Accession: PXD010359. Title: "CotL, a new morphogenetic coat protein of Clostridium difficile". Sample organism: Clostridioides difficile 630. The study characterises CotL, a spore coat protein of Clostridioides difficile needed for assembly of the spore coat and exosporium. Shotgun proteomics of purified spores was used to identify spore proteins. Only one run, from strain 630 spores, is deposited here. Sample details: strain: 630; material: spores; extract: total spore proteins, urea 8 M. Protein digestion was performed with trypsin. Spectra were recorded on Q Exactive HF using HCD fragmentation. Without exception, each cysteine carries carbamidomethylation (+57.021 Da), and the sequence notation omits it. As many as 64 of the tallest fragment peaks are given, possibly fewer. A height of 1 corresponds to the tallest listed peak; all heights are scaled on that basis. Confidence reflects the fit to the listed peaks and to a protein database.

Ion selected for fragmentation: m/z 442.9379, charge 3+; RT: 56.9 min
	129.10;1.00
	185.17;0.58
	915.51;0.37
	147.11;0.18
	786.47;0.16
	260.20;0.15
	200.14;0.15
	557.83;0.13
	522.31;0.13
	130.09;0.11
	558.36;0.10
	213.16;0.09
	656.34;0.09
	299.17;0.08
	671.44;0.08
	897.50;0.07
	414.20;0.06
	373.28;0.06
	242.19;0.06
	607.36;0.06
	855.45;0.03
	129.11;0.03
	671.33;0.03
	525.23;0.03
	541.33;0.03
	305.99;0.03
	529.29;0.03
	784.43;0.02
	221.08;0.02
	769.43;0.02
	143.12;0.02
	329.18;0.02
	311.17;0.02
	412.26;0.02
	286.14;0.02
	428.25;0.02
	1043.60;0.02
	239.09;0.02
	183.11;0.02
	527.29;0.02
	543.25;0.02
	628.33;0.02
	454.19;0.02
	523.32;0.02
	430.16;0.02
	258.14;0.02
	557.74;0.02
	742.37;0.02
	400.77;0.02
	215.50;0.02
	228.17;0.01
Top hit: LVAKEDLNALIK, probability 99%
Modifications: none
Molecular formula: C60H107N15O18
Monoisotopic mass: 1325.7919 Da
Mass error: +0.0 ppm
Bond coverage: 10 of 11
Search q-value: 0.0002
Source protein: serine-type D-Ala-D-Ala carboxypeptidase (dacF, Q18BF4)
Protein positions: 309-320
What each peak is: 129.10 [y1-H2O], 185.17 [a2], 915.51 [y8], 147.11 [y1], 786.47 [y7], 260.20 [y2], 200.14 [AK internal], 557.83 [y10^2+], 522.31 [y9^2+], 130.09 [y1-NH3], 558.36 [y5], 213.16 [b2], 299.17 [LNA internal], 671.44 [y6], 897.50 [y8-H2O], 414.20 [DLNA internal], 373.28 [y3], 242.19 [y2-H2O], 607.36 [y11^2+], 541.33 [b5], 329.18 [AKE internal], 412.26 [LNAL internal], 428.25 [VAKE internal], 1043.60 [y9], 523.32 [b5-H2O], 258.14 [KE internal]